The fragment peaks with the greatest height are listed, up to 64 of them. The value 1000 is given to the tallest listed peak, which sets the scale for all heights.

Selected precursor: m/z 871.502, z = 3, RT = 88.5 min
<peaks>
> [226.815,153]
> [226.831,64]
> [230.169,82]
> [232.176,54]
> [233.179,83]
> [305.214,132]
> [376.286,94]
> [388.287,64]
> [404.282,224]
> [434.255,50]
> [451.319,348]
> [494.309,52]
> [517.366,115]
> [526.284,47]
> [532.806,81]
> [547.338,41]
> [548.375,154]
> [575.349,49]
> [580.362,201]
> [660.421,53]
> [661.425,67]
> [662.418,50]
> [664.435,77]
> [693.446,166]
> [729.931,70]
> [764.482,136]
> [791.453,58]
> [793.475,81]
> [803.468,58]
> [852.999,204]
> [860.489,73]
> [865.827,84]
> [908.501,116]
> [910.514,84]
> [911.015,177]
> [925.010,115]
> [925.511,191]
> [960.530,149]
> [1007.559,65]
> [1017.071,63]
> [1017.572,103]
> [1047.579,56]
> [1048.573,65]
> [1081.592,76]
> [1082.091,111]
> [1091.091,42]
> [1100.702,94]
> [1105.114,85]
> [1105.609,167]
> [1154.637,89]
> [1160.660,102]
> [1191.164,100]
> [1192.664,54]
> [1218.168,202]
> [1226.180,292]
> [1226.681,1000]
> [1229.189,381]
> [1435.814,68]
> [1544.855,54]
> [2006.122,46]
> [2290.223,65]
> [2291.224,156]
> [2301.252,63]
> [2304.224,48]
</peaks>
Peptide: [+304.2071]-VLFEDRLPLAFNEALEK[+304.2071]
Match confidence: 0.99
Also possible: n/a
Formula: C109[13C]14H196N24[15N]4O33; Monoisotopic mass: 2611.4871 Da; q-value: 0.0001; Protein: Ppx protein (ppx, Q6MMU8); Protein positions: 51-67; Taxon: Bdellovibrio bacteriovorus; Residues whose order the peaks leave open: P8-A10
Peak labels:
y1: 451.32
y2: 580.36
y3: 693.45
y4: 764.48
y6: 1007.56
y7: 1154.64
y10: 1435.81
y12++: 853.00
y13++: 910.51
y15++: 1048.57
y16++: 1105.11
b1: 404.28
b2: 517.37
b3: 664.44
b4: 793.48
b5: 908.50
b6++: 532.81
b10++: 729.93
b11++: 803.47
b12++: 860.49
b13++: 925.01
b14++: 960.53
b15++: 1017.07
b16++: 1081.59
b6-NH3: 1047.58
b7-NH3: 1160.66
a1: 376.29
precursor-NH3+++: 865.83
cleaved tag: 305.21
y13++ isotope: 911.02
b13++ isotope: 925.51
b15++ isotope: 1017.57
b16++ isotope: 1082.09
y16++ isotope: 1105.61

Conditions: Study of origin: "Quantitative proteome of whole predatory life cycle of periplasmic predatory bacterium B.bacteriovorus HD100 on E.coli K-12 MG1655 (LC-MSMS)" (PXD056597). The material is from Bdellovibrio bacteriovorus HD100. Cell pellets boiled in SDS/DTT, SP3 cleanup, trypsin digestion, TMTpro 18-plex labelling with pooled reference, high-pH reversed-phase prefractionation into 9 pools, nano-LC C18 DDA on Orbitrap with HCD. Experimental condition: strain: HD100 and K-12 MG1655; material: cell pellet; genotype: wild type; medium: Ca/HEPES buffer. Protease: trypsin. Source instrument: Orbitrap Fusion Lumos.